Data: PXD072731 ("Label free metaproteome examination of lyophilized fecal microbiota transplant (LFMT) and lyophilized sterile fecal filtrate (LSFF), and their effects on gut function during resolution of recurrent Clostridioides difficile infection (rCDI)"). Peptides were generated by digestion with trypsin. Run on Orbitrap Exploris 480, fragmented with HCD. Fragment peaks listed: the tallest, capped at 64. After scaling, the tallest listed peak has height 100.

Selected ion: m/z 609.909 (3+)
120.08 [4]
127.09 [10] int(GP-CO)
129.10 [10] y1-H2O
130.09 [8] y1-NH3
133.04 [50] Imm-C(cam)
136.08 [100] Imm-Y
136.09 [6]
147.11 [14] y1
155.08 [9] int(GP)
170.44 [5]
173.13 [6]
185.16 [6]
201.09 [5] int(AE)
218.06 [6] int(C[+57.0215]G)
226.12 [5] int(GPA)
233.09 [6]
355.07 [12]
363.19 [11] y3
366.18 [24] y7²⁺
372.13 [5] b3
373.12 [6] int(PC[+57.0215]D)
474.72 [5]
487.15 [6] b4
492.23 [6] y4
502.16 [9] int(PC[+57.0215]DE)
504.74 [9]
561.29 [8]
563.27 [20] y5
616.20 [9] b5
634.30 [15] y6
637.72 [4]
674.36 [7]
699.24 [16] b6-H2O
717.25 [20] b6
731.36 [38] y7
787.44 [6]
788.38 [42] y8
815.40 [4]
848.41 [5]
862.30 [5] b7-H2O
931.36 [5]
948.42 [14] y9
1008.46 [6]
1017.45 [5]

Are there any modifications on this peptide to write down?
Yes; carbamidomethylation on C3 and carbamidomethylation on C8.

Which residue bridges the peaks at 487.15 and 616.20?
The match is glutamate (E): gap 129.05, residue mass 129.04.

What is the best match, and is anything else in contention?
NPC[+57.0215]DETYC[+57.0215]GPAAESEK
Conf.: 0.99

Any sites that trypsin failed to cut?
None were missed.